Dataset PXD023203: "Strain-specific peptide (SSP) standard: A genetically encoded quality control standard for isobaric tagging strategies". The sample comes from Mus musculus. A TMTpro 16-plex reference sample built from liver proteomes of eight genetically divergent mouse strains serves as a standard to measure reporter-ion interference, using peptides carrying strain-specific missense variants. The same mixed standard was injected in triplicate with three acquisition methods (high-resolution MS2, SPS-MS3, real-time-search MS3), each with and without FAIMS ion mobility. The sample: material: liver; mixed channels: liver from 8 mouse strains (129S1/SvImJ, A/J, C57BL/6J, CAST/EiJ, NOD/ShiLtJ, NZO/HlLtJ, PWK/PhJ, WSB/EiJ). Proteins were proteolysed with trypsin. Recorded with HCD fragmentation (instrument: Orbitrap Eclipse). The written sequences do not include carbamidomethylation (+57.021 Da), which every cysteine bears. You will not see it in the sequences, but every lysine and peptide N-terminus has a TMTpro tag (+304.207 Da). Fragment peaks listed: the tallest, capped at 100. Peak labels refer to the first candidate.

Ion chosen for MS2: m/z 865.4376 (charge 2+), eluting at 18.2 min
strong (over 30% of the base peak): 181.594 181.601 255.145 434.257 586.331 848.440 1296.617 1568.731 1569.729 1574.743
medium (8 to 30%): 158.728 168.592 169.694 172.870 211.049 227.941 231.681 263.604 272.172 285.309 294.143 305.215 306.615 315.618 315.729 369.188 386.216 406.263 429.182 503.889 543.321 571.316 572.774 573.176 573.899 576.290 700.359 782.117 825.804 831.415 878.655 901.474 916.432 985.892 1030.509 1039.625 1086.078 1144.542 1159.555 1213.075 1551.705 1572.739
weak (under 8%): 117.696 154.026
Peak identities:
- 272.172: y(2) +PR
- 386.216: y(3) +N
- 586.331: y(5) +VT
- 901.474: y(8) +SLD
- 1030.509: y(9) +E
- 1159.555: y(10) +E
- 1296.617: y(11) +H
- 434.257: b(1) +E
- 571.316: b(2) +H
- 700.359: b(3) +E
- 916.432: b(5) +ES
- 1144.542: b(7) +LD
- 572.774: b(7)++
- 255.145: y(2)-NH3
- 369.188: y(3)-NH3
- 406.263: a(1)
- 543.321: a(2)
- 305.215: intact tag
Possible sequences:
* EHEESLDVTNPR | 0.99
PTMs: only the fixed ones
Formula: C66[13C]7H117N19[15N]2O27
Monoisotopic mass: 1728.8603 Da
Share of listed intensity explained: 45%
Bonds covered: 8 of 11
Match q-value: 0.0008
Measured neutral mass: 1728.861 Da
Order taken from the database: L6-D7, V8-T9, P11-R12